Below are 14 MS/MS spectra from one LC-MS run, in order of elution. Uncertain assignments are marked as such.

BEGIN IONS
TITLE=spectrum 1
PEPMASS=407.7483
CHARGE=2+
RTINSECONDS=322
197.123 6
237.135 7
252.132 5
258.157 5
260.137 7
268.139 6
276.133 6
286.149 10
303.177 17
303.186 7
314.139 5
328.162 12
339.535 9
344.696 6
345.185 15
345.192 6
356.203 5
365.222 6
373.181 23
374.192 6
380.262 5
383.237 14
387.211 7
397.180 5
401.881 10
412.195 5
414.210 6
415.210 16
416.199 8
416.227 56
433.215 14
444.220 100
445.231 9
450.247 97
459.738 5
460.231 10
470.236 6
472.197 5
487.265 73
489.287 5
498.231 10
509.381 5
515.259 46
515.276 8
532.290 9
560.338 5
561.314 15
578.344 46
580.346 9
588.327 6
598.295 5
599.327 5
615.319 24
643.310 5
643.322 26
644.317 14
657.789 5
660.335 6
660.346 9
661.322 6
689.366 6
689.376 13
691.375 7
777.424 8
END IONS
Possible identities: unassigned
Part of the spectrum fits: RESAAQKFQR (3+), giving b2 = 286.149 | y2 = 303.177 | b3 = 373.181 | b4 = 444.220 | y3 = 450.247 | b5 = 515.259 | y4 = 578.344

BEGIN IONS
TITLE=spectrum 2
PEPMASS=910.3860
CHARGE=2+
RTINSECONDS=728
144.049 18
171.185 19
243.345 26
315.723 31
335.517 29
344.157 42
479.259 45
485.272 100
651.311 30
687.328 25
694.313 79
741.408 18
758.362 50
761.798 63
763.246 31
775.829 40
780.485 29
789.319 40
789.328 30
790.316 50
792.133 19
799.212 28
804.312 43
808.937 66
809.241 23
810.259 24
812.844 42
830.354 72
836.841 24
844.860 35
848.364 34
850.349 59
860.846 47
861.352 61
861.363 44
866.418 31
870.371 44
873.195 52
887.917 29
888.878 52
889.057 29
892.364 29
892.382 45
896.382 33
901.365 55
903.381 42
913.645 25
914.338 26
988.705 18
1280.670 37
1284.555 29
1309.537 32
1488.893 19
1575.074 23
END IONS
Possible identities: no reliable match

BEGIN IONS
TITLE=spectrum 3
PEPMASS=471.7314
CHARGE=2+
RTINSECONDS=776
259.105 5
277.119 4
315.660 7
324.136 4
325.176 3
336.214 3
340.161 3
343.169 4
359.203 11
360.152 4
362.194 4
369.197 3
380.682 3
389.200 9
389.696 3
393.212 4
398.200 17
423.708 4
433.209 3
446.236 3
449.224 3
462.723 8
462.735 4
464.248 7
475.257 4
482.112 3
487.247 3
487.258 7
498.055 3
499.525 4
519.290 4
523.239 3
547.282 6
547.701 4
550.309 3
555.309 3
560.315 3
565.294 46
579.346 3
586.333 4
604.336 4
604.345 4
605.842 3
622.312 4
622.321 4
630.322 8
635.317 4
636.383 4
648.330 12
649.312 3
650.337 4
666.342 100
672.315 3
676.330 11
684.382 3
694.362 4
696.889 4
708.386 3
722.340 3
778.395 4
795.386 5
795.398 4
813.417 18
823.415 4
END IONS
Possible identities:
* [Acetyl]-SFTTRSTT [0.98]
Formula: C39H63N11O16
Theoretical neutral mass: 941.4454 Da
Intensity explained: 57%
Explained peaks: y4 = 464.248 | y5 = 565.294 | y6 = 666.342 | y7 = 813.417 | b2 = 277.119 | b5 = 635.317 | b6 = 722.340 | y4-H2O = 446.236 | y5-H2O = 547.282 | y6-H2O = 648.330 | y6-NH3 = 649.312 | y7-H2O = 795.398 | y7-H2O^2 = 398.200 | b2-H2O = 259.105 | b3-H2O = 360.152 | parent-H2O^2 = 462.723 | internal TTR = 359.203

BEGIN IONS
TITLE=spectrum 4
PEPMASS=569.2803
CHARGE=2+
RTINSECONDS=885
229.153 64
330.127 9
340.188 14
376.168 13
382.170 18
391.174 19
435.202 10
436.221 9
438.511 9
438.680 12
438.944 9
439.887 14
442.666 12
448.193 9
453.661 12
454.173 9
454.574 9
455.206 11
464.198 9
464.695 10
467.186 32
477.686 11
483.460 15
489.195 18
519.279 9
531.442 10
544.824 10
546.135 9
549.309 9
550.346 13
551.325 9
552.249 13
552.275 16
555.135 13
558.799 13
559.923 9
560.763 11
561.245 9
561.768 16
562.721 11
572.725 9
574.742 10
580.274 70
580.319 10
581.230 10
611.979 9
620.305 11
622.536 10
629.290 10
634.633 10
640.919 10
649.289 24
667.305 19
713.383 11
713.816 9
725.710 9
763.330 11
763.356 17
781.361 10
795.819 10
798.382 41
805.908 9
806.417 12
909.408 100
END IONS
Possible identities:
* HEAEISNQPL [0.85]
Formula: C48H76N14O18
Theoretical neutral mass: 1136.5462 Da
Intensity explained: 43%
Explained peaks: y2 = 229.153 | b4 = 467.186 | b5 = 580.274 | b6 = 667.305 | b7 = 781.361 | b7^2 = 391.174 | b8 = 909.408 | b8^2 = 455.206 | y3-NH3 = 340.188 | b6-H2O = 649.289 | b7-H2O = 763.330 | b7-H2O^2 = 382.170 | a5 = 552.275 | parent-NH3^2 = 560.763 | internal EAE = 330.127

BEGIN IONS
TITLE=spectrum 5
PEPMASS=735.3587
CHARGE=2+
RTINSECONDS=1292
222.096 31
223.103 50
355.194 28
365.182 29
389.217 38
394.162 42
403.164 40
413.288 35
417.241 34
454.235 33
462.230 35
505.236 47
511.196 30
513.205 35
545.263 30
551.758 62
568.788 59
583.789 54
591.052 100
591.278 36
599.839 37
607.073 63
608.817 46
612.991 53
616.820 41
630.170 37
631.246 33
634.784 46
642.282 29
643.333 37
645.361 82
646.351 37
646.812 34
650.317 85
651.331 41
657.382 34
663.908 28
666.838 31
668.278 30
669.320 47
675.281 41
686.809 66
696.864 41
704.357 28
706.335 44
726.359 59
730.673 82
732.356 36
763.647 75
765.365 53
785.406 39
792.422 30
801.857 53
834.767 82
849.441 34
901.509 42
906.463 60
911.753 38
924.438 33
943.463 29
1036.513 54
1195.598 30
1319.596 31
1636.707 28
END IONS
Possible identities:
* AVYTEGGFVEGVNK [0.90]
Formula: C66H100N16O22
Theoretical neutral mass: 1468.7198 Da
Intensity explained: 17%
Explained peaks: y4 = 417.241 | y6 = 645.361 | y7 = 792.422 | y8 = 849.441 | y9 = 906.463 | y11^2 = 568.788 | y12^2 = 650.317 | b9 = 924.438 | parent-H2O^2 = 726.359

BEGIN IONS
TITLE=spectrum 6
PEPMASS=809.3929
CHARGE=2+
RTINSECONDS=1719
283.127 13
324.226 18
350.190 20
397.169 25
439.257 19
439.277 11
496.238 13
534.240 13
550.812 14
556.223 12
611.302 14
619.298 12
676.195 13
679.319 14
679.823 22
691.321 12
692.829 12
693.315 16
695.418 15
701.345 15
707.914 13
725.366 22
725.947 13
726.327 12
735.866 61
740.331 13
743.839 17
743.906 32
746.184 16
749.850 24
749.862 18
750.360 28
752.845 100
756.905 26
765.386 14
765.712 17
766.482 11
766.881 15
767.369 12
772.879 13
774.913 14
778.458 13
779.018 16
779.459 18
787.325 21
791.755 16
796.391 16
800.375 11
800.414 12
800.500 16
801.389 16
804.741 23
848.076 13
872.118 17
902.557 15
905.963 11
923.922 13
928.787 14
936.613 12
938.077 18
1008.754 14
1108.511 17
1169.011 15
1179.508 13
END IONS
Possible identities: unknown

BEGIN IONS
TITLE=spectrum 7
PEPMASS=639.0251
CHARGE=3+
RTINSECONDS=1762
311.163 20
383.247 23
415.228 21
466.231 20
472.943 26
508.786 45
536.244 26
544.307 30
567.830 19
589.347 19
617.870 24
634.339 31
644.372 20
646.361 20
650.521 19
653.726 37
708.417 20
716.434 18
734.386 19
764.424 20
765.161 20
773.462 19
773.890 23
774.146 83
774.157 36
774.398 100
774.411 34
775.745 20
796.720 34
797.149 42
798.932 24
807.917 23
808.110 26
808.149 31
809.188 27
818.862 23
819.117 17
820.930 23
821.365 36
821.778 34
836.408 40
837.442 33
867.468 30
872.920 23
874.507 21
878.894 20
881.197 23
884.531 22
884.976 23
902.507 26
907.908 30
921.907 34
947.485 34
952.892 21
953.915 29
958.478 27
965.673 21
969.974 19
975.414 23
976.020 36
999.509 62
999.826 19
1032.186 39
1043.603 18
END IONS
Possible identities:
* [Gln->pyro-Glu]-QFLQKSLAAATGKQELAK [0.90]
Formula: C86H143N23O26
Theoretical neutral mass: 1914.0575 Da
Intensity explained: 12%
Explained peaks: y6 = 716.434 | y7 = 773.462 | y8 = 874.507 | y10^2 = 508.786 | y11^2 = 544.307 | y13^2 = 644.372 | y14^2 = 708.417 | y17^2 = 902.507 | b17^2 = 884.976

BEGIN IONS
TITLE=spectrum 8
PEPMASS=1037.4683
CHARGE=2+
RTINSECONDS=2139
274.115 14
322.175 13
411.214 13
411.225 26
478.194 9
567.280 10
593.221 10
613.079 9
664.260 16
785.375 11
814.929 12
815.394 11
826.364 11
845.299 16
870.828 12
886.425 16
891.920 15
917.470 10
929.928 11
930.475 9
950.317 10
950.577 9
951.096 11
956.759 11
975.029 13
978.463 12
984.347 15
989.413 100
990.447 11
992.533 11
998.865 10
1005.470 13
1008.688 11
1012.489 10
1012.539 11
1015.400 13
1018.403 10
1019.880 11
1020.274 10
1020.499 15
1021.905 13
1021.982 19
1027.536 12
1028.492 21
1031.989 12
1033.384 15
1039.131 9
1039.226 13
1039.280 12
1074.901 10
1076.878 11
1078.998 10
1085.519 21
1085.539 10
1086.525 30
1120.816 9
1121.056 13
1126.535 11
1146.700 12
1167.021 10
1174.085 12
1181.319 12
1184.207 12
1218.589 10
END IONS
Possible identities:
* TAPAPEFTAAQPEVADWSEG [0.90]
Formula: C92H132N22O33
Theoretical neutral mass: 2072.9327 Da
Intensity explained: 22%
Explained peaks: y4 = 478.194 | y5 = 593.221 | y6 = 664.260 | y9 = 989.413 | b6 = 567.280 | b8 = 815.394 | b9 = 886.425 | b11 = 1085.519

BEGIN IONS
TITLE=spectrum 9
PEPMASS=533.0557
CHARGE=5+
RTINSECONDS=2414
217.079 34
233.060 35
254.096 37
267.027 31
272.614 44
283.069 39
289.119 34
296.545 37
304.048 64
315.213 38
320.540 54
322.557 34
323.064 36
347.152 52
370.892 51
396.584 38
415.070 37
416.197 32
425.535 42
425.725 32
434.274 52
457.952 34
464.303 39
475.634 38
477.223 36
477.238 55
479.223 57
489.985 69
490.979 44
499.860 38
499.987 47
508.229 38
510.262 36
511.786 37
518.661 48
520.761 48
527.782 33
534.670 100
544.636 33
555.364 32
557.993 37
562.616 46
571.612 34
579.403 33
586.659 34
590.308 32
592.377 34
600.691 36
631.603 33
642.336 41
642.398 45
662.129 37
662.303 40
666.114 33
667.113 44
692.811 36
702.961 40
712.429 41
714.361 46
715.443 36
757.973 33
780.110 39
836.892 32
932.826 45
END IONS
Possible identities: unassigned

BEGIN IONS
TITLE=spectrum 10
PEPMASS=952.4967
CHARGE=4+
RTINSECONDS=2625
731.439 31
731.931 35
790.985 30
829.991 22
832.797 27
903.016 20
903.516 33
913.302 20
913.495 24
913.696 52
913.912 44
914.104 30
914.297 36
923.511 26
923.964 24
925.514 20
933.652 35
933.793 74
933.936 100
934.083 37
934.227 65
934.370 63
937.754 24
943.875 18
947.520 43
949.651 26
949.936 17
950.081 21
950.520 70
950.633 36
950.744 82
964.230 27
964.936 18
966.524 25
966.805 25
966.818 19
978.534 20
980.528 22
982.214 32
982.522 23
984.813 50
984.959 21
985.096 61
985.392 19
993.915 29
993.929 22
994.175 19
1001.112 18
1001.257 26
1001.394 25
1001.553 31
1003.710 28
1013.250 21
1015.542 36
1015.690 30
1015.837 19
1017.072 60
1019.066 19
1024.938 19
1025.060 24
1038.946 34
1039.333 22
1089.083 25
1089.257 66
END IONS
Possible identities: unassigned

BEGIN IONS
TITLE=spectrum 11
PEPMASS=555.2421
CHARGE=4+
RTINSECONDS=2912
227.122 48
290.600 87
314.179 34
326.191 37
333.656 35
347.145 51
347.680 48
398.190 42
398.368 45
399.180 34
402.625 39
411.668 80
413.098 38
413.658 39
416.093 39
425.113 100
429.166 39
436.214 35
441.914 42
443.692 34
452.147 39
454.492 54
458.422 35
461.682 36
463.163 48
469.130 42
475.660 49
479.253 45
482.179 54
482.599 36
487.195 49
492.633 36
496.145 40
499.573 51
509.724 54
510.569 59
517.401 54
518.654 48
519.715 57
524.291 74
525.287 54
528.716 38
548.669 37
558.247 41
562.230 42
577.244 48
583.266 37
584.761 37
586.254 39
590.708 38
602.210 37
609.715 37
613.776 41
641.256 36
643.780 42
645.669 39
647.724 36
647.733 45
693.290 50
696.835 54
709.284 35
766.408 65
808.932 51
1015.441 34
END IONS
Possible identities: no peptide assigned

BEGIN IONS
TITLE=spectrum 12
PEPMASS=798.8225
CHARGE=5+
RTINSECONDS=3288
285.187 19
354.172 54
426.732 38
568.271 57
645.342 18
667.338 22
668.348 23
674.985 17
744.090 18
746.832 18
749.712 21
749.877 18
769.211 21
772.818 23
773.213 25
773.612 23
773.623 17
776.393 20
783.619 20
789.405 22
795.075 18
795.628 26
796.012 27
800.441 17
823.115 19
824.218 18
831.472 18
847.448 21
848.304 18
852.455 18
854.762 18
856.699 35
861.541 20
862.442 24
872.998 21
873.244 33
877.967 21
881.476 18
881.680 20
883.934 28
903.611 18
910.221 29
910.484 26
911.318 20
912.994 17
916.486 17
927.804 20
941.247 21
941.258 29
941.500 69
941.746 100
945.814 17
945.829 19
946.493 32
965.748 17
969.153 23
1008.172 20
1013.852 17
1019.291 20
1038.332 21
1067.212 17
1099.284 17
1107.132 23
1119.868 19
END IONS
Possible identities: unknown

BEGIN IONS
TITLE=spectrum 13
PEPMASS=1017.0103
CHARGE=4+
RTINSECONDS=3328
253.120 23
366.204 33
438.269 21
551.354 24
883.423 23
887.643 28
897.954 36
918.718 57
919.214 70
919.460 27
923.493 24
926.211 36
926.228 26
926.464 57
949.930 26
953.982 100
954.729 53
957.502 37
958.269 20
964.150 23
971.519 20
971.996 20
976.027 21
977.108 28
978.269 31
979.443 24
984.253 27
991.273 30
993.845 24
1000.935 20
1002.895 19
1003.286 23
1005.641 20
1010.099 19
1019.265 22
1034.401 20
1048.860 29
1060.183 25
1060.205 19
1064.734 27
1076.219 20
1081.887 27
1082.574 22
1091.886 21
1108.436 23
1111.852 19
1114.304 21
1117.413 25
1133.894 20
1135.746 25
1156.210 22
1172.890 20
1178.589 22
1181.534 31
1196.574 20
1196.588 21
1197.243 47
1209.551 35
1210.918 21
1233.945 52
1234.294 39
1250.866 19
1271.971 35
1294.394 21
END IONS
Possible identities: no reliable match

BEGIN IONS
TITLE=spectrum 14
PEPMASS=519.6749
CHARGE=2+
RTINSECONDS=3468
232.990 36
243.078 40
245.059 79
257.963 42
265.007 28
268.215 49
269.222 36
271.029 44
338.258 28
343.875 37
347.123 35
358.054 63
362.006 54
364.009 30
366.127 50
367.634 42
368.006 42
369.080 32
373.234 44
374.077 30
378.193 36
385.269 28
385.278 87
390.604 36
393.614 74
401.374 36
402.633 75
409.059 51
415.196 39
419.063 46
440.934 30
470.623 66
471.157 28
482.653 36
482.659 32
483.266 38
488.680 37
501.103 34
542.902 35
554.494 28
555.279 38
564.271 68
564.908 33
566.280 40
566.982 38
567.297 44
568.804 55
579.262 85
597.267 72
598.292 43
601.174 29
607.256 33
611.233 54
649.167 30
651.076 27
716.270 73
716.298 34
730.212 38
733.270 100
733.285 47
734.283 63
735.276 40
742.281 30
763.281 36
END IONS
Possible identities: unassigned

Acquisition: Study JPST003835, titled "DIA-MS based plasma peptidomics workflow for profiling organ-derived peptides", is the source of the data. Taxonomy: Mus musculus. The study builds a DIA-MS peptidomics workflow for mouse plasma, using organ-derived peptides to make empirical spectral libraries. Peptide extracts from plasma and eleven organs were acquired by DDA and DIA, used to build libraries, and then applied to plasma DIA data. No protease step here; the peptides were measured undigested. Which instrument? timsTOF HT.